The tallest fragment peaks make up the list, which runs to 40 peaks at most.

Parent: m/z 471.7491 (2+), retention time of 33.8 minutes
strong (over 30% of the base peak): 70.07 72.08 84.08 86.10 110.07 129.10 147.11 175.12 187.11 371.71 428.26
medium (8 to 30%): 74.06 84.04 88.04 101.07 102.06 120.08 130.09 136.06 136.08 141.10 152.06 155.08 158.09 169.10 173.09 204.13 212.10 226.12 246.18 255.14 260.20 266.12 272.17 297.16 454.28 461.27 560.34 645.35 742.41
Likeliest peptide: EAPAQELGK (99%)
Modifications: none | Elemental formula: C40H67N11O15 | Theoretical neutral mass: 941.4818 Da | Cleavages seen: 4 of 8 | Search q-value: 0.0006 | Taxon: Mus musculus
Interpreted peaks: immonium P 70.07, immonium L/I 86.10, y1-H2O 129.10, y7^2+ 371.71, immonium K-NH3 84.08, y1 147.11, y2-NH3 187.11, immonium Q 101.07, y1-NH3 130.09, a2 173.09, immonium E-H2O 84.04, y2 204.13, a1 102.06, y6 645.35, internal PAQ 297.16, y7 742.41

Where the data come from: The sample was sourced from Mus musculus. Experimental condition: genotype: wild type. Proteins were cut into peptides with trypsin. Note that the data were acquired on Q Exactive Plus with HCD fragmentation.